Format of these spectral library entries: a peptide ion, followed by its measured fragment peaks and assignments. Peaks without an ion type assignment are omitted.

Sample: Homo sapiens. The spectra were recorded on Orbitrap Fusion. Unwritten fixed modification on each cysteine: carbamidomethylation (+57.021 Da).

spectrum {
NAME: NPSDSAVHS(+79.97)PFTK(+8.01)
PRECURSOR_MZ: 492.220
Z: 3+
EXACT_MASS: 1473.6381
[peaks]
120.08  27 <y2-NH3++>
137.11  74 <y1-H2O>
155.12  70 <y1>
184.11  19 <a2>
195.07  31 <b2-NH3>
203.06  13 <int. SD>
212.10  18 <b2>
238.16  14 <y2-H2O>
256.17  68 <y2>
353.69  22 <y6-H3PO4++>
402.68  87 <y6++>
403.23  28 <y3>
452.21  49 <y7++>
454.21  25 <y12+++>
487.72  32 <y8++>
500.29  100 <y4>
501.30  28 <y4 13C>
531.24  58 <y9++>
569.31  33 <y5-H3PO4>
583.29  18 <y11-H3PO4++>
588.76  26 <y10++>
631.81  14 <y12-H3PO4++>
667.28  29 <y5>
706.36  60 <y6-H3PO4>
804.34  24 <y6>
}
Posterior probability: 0.99